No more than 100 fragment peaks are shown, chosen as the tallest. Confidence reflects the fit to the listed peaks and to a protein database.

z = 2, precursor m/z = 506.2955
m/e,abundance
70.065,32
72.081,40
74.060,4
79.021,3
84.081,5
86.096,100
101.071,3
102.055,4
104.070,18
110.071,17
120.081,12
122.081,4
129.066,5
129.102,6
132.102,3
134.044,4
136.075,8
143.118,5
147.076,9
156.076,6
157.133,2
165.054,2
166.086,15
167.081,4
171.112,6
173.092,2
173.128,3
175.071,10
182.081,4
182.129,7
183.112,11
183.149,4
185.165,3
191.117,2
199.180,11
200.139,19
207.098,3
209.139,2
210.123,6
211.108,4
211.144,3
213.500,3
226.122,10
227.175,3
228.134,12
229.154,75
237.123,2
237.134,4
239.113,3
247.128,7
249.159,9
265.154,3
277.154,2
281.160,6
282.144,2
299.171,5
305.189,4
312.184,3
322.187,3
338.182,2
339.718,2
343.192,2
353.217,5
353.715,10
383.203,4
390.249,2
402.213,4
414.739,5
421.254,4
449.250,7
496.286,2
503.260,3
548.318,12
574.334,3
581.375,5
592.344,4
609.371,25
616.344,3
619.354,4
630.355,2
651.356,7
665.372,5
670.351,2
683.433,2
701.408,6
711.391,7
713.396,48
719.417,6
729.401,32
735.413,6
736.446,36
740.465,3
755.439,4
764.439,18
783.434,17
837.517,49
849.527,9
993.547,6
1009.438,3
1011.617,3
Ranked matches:
1. SSPERILPL 95%
Calculated mass: 1010.5760 Da
Explained intensity: 36%
Backbone bonds with an ion: 5 of 8
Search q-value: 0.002
Protein: Butyrophilin subfamily 2 member A2 (BTN2A2, Q8WVV5)
Neutral mass: 1010.576 Da
Order not shown by the fragments: E4-I6
Identified fragments: y(1) at 132.10; y(2) at 229.15; y(6) at 740.47; y(7) at 837.52; b(2) at 175.07; b(6) at 670.35; b(7) at 783.43; y(2)-H2O at 211.14; a(2) at 147.08; a(7) at 755.44; int(PER) at 383.20; int(PERI) at 496.29; int(PERIL) at 609.37; immonium P at 70.07; immonium L/I at 86.10; immonium E at 102.06
Probable second peptide in the scan: QVAPLTHVF (2+, m/z 506.28): y(1) at 166.09; b(2) at 228.13; y(2) at 265.15; b(3) at 299.17; y(3) at 402.21; y(4) at 503.26; y(5) at 616.34; y(6) at 713.40

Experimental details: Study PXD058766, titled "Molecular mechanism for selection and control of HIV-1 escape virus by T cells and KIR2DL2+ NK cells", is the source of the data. Organisms in this study: Homo sapiens and Human immunodeficiency virus 1. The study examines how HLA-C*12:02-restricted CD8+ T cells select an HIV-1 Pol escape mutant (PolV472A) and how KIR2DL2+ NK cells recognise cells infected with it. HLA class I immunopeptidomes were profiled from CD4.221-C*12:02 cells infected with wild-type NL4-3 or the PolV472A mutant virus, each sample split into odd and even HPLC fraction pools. Conditions of this sample: strain: CD4.221-C*12:02; material: B lymphoblastoid cells; treatment: HIV-1 NL4-3 infection; genotype: virus wild type; time: 3 days post infection; extract: HLA class I peptides (W6/32 immunoprecipitation); fraction: odd fraction pool. The spectra come from peptides that were not subjected to protease digestion. Run on Q Exactive HF.